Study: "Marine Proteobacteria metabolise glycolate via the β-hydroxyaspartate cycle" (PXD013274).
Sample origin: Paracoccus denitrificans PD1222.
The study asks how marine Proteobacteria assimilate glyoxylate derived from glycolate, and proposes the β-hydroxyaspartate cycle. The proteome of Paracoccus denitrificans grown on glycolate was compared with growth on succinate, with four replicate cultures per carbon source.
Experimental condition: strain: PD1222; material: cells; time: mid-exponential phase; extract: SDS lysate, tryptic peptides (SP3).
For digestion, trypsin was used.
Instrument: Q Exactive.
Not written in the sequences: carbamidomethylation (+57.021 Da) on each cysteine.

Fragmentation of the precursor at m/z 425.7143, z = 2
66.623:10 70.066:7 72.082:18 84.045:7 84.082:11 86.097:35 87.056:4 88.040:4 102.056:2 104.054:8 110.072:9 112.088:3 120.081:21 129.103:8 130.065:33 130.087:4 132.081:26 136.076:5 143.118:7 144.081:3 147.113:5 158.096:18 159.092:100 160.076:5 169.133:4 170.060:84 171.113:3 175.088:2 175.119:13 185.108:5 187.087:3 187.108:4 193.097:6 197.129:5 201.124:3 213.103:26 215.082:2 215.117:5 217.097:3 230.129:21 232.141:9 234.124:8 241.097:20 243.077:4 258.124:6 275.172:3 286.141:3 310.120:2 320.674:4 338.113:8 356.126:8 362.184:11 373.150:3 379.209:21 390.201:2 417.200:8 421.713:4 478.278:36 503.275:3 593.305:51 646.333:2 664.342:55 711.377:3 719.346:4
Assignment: WADVFGR - 99%
Elemental formula: C40H55N11O10
Monoisotopic mass: 849.4133 Da
Error: +0.8 ppm
Explained intensity: 48%
Cleavages seen: 6 of 6
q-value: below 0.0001
Species: Paracoccus denitrificans
Measured neutral mass: 849.414 Da
Residues the ladder does not order: none
Peak identities: 159.092 [W immonium], 664.342 [y6], 593.305 [y5], 478.278 [y4], 379.209 [y3], 120.081 [F immonium], 230.129 [a2], 72.082 [V immonium], 175.119 [y1], 362.184 [y3-NH3], 232.141 [y2], 417.200 [prec-NH3(2+)], 258.124 [b2], 215.117 [y2-NH3], 88.040 [D immonium], 286.141 [ADV internal], 112.088 [R-NH3 immonium], 373.150 [b3], 646.333 [y6-H2O]